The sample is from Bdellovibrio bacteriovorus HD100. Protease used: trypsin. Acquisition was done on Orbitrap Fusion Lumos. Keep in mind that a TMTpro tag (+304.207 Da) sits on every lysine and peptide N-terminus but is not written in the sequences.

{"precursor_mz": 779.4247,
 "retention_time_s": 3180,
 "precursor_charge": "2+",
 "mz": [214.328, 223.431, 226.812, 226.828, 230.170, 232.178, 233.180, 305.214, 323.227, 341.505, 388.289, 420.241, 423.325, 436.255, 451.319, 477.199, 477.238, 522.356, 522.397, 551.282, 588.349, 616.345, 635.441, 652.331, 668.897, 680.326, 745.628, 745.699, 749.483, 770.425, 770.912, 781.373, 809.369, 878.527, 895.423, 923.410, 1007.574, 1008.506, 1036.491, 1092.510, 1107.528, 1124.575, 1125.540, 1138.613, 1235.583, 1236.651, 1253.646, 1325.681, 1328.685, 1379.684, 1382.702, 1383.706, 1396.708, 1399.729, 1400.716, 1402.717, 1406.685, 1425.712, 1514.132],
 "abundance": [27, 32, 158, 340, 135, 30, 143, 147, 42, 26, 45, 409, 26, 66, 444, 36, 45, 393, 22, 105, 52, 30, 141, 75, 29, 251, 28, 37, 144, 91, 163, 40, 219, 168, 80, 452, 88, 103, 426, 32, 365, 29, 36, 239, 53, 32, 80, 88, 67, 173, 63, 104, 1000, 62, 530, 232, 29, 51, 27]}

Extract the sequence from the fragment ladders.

The precursor sits at m/z 779.4247 with charge 2+, so the neutral mass is 1556.835 Da.

y ladder, read from the C-terminal end, beginning with water plus a proton (19.018):
y1 451.319: +432.301 = K(+304.21)
y2 522.356: +71.037 = A
y3 635.441: +113.085 = L/I
y4 749.483: +114.042 = N
y5 878.527: +129.044 = E
y6 1007.574: +129.047 = E
y7 1138.613: +131.039 = M
MH+ exceeds the last y ion by 419.23, corresponding to D with the terminal +304.21

The b series is read from the N-terminus and starts from a proton (1.007):
b1 420.241: +419.234 = D with the terminal +304.21
b2 551.282: +131.041 = M
b3 680.326: +129.044 = E
b4 809.369: +129.043 = E
b5 923.410: +114.041 = N
b6 1036.491: +113.081 = L/I
b7 1107.528: +71.037 = A
Remainder from the last b ion to MH+ minus water: 432.30 = K(+304.21)

Spectrum assigned to DMEENLAK (calc. 1556.837 Da). Telling L from I takes more than these masses.

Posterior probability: 99%
Peak labels:
923.410,b5
451.319,y1
1036.491,b6
420.241,b1
522.356,y2
1107.528,b7
680.326,b3
1138.613,y7
809.369,b4
878.527,y5
770.912,prec-NH3^2
305.214,tag ion
749.483,y4
635.441,y3
551.282,b2
1008.506,a6
770.425,prec-H2O^2
1007.574,y6
652.331,a3
781.373,a4